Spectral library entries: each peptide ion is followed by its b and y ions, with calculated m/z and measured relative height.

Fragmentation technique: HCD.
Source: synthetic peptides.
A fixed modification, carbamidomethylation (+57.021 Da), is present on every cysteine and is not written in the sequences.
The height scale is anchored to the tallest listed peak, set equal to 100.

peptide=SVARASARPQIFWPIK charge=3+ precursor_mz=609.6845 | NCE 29
147.113 25 y1
187.108 2 b2
260.197 1 y2
357.250 10 y3
400.230 4 b8²⁺
512.786 1 b10²⁺
514.800 1 y8²⁺
569.328 10 b11²⁺
642.862 48 b12²⁺
643.352 24 b7
671.885 2 y11²⁺
707.404 2 y12²⁺
735.902 100 b13²⁺
784.428 6 b14²⁺
840.970 56 b15²⁺
1028.593 1 y8

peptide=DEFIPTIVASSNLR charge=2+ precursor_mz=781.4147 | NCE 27
245.077 27 b2
392.145 51 b3
505.229 7 b4
529.304 18 y10²⁺
576.310 3 y5
585.846 3 y11²⁺
647.347 7 y6
746.416 11 y7
859.500 3 y8
960.547 3 y9
1057.600 100 y10
1170.684 3 y11

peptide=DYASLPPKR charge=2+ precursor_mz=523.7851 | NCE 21
175.119 6 y1
279.098 29 b2
349.221 6 y6²⁺
350.135 16 b3
384.740 18 y7²⁺
437.167 13 b4
466.272 14 y8²⁺
497.319 100 y4
550.251 11 b5
610.404 13 y5
697.436 30 y6
768.473 21 y7

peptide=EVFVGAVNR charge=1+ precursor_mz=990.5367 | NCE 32
175.119 100 y1
229.118 30 b2
289.162 20 y2
376.187 70 b3
516.289 19 y5
532.277 29 b5
603.314 71 b6
861.494 63 y8

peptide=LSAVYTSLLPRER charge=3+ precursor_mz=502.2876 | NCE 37
175.119 32 y1
201.123 25 b2
272.160 10 b3
279.161 4 y4²⁺
304.162 2 y2
335.703 3 y5²⁺
371.229 3 b4
435.761 12 y7²⁺
486.285 32 y8²⁺
557.315 26 y4
567.817 100 y9²⁺
617.351 51 y10²⁺
652.870 67 y11²⁺
670.399 10 y5
696.386 93 y12²⁺
783.484 8 y6
870.516 13 y7
971.563 14 y8
1134.627 8 y9

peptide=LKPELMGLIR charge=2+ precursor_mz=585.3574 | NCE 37
175.119 12 y1
242.186 5 b2
288.203 2 y2
458.309 10 y4
464.768 11 y8²⁺
528.815 3 y9²⁺
589.349 16 y5
702.433 34 y6
831.476 20 y7
928.528 100 y8

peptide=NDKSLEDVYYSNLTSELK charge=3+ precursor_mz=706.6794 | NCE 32
147.113 13 y1
223.106 7 b4²⁺
230.077 2 b2
260.197 22 y2
358.172 7 b3
389.239 7 y3
401.682 15 b7²⁺
445.204 9 b4
451.217 4 b8²⁺
476.271 26 y4
558.288 4 b5
577.319 50 y5
687.331 17 b6
690.403 24 y6
802.358 67 b7
804.446 37 y7
891.478 100 y8
901.426 63 b8
1054.542 67 y9
1064.490 28 b9
1217.605 24 y10

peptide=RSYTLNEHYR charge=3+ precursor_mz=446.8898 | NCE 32
175.119 26 y1
238.124 26 y3²⁺
244.140 6 b2
254.629 2 b4²⁺
302.646 2 y4²⁺
338.182 58 y2
359.667 8 y5²⁺
407.204 41 b3
416.209 3 y6²⁺
432.714 1 b7²⁺
475.241 60 y3
501.244 4 b8²⁺
508.251 100 b4
591.781 2 y9²⁺
604.284 35 y4
621.336 35 b5
718.327 60 y5
735.378 25 b6
831.411 9 y6
864.421 11 b7
932.458 2 y7

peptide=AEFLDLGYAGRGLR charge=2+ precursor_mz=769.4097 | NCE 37
175.119 34 y1
201.087 42 b2
288.203 2 y2
345.224 9 y3
348.155 26 b3
396.727 2 y7²⁺
425.238 7 y8²⁺
481.780 100 y9²⁺
539.294 7 y10²⁺
576.266 3 b5
595.836 8 y11²⁺
629.384 2 y6
669.370 27 y12²⁺
849.469 10 y8
962.553 4 y9
1077.580 6 y10

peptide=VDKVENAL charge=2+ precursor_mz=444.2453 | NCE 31
132.102 100 y1
203.139 31 y2
215.103 15 b2
343.198 28 b3
571.309 27 b5
685.352 20 b6
756.389 22 b7
788.415 30 y7

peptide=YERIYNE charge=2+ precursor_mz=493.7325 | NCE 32
148.060 91 y1
262.103 28 y2
449.214 100 b3
562.298 69 b4
694.352 47 y5
725.362 96 b5
823.394 47 y6
839.405 90 b6